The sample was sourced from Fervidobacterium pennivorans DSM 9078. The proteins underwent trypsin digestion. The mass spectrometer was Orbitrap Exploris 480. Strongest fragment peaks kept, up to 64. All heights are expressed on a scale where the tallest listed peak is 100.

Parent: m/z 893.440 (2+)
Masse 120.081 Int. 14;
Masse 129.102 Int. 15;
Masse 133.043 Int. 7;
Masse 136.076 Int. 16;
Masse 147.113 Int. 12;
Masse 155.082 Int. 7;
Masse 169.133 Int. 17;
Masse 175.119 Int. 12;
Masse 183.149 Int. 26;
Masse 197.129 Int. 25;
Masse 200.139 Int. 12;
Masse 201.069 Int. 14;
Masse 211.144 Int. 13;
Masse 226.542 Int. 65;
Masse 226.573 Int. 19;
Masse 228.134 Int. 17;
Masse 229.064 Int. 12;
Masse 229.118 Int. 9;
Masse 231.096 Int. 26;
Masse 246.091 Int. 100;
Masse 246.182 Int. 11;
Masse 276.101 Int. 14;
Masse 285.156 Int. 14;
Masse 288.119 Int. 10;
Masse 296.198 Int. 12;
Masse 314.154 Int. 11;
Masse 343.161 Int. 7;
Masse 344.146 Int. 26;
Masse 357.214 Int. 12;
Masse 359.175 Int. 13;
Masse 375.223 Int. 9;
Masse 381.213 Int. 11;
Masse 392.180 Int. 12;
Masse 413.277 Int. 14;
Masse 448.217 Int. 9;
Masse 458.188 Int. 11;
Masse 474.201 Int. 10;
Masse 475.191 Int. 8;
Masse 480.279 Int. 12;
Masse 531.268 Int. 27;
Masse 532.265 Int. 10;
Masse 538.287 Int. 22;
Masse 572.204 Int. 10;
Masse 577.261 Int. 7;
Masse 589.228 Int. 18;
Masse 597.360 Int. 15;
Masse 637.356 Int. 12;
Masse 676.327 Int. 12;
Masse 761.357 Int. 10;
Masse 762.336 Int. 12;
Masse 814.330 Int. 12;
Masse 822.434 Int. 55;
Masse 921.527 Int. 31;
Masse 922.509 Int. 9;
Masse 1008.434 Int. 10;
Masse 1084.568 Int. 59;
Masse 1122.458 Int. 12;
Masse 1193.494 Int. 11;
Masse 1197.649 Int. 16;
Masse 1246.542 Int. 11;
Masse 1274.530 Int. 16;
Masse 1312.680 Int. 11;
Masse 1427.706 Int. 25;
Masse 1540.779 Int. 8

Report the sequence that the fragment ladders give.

The precursor ion (m/z 893.440, charge 2+) has a neutral mass of 1784.865 Da.

The y ladder begins at 19.018 (water plus a proton) and is read from the C-terminus:
y1 147.113: +128.095 = K
y2 246.182: +99.069 = V
y3 375.223: +129.041 = E
y4 538.287: +163.064 = Y
y5 637.356: +99.069 = V
y7 822.434: +185.078 = maybe A + N, or G + Q; order not shown
y9 1084.568: +262.134 = maybe V + Y; order not shown
y10 1197.649: +113.081 = L/I
y11 1312.680: +115.031 = D
y12 1427.706: +115.026 = D
y13 1540.779: +113.073 = L/I
Final y -> MH+: 245.09 = maybe M + N; order not shown

b-ion ladder, read starting at the N-terminus, from a single proton (1.007):
b2 246.091: +245.084 = maybe M + N; order not shown
b3 359.175: +113.084 = L/I
b4 474.201: +115.026 = D
b5 589.228: +115.027 = D

Combined: [245.084]LDDL[262.134][185.078]VYEVK. These steps give only the mass of each gap. I and L are not distinguished.

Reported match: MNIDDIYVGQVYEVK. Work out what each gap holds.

MN accounts for the 245.084 gap (calc. 245.083).
YV accounts for the 262.134 gap (calc. 262.132).
GQ accounts for the 185.078 gap (calc. 185.080).
The whole peptide comes to 1784.865 Da, against 1784.865 measured.

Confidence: 99%
Fragment ions: 129.102 y1-H2O | 136.076 Y immonium | 147.113 y1 | 229.064 b2-NH3 | 246.091 b2 | 246.182 y2 | 285.156 int VGQ | 343.161 int NID | 344.146 int IDD | 357.214 y3-H2O | 359.175 b3 | 375.223 y3 | 392.180 int DIY | 448.217 int YVGQ | 458.188 int NIDD | 474.201 b4 | 538.287 y4 | 572.204 b5-NH3 | 589.228 b5 | 637.356 y5 | 822.434 y7 | 1084.568 y9 | 1197.649 y10 | 1312.680 y11 | 1427.706 y12 | 1540.779 y13